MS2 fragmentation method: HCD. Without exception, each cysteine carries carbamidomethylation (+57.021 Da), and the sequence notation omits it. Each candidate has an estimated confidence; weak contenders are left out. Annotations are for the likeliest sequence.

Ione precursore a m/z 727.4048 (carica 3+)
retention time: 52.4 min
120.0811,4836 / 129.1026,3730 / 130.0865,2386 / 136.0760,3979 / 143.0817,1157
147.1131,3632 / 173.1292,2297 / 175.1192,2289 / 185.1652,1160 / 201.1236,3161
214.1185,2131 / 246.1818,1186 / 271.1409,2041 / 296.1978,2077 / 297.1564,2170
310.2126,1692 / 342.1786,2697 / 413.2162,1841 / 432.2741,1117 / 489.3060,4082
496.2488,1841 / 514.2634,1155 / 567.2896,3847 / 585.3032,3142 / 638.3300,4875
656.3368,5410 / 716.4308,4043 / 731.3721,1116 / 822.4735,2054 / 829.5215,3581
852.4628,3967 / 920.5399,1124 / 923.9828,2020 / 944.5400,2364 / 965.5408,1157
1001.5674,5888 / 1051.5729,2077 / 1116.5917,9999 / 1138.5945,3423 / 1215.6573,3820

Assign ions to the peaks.
y1+ +K = 147.1131, y2+ +V = 246.1818, y3++ +V = 173.1292, y5+ +GS = 489.3060, y7+ +NL = 716.4308, y8+ +L = 829.5215, y9+ +D = 944.5400, y10+ +G = 1001.5674, y11+ +D = 1116.5917, y12+ +V = 1215.6573, b2+ +AA = 143.0817, b3+ +A = 214.1185, b4+ +G = 271.1409, b5+ +A = 342.1786, b6+ +A = 413.2162, b7+ +T = 514.2634, b8+ +A = 585.3032, b9+ +A = 656.3368, b11+ +PV = 852.4628, b12+ +L = 965.5408, y1-H2O+ = 129.1026, y1-NH3+ = 130.0865, b7-H2O+ = 496.2488, b8-H2O+ = 567.2896, b9-H2O+ = 638.3300, internal-PVL = 310.2126

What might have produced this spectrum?
AAAGAATAAPVLVDGDLNLGSVVK
Chance of being right: 99%
Close rivals: none in contention

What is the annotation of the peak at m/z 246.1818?
Peak m/z 246.1818 -> y2+: the last 2 residues (VK), charge 1+.

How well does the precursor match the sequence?
Referenced to the computed m/z of 727.4022, the error is +3.5 ppm.

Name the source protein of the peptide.
Cartilage acidic protein 1 (CRTAC1, Q9NQ79), residues 631 to 654.